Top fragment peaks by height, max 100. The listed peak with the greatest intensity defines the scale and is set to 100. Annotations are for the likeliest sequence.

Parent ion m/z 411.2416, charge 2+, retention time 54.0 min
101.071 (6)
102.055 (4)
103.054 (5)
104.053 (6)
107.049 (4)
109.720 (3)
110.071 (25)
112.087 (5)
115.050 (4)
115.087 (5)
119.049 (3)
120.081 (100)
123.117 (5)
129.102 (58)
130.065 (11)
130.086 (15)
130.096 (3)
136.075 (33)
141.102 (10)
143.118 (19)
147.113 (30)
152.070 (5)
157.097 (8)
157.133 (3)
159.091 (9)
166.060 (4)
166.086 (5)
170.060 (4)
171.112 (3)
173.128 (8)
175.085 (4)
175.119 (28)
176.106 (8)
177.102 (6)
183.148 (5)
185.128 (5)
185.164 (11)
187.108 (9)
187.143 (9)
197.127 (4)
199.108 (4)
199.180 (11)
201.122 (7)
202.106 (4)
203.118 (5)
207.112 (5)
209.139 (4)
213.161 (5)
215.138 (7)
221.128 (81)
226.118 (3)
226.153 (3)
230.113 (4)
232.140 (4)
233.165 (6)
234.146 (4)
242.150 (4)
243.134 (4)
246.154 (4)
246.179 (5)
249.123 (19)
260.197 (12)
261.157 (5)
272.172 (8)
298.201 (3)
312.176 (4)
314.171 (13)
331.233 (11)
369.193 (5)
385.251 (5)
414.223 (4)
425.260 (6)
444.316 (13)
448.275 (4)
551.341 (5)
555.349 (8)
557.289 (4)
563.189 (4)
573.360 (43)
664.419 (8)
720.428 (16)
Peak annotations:
mz,ion
147.113,y1 +K
260.197,y2 +L
331.233,y3 +A
444.316,y4 +L
573.360,y5 +E
720.428,y6 +F
249.123,b2 +TF
129.102,y1-H2O
130.086,y1-NH3
555.349,y5-H2O
221.128,a2
157.133,internal LA-CO
185.128,internal LA
215.138,internal EL-CO
243.134,internal EL
314.171,internal ELA
102.055,immonium E
120.081,immonium F
Candidate: TFELALK
Estimated probability: 99%
Close rivals: -
Molecular formula: C39H64N8O11 | Calculated mass: 820.4695 Da | Bond coverage: 6 of 6 | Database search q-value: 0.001 | Precursor neutral mass: 820.469 Da | Stretches of unproven order: none

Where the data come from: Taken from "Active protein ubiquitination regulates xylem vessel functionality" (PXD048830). The sample was sourced from Arabidopsis thaliana. Conditions of this sample: material: seedling; treatment: dexamethasone (DEX); dose: 10 uM; time: 6 h; medium: Murashige and Skoog medium; extract: ubiquitin remnant (K-ε-GG) peptide immunoprecipitation. The digestion used trypsin. Instrument and fragmentation method: Q Exactive Plus, HCD.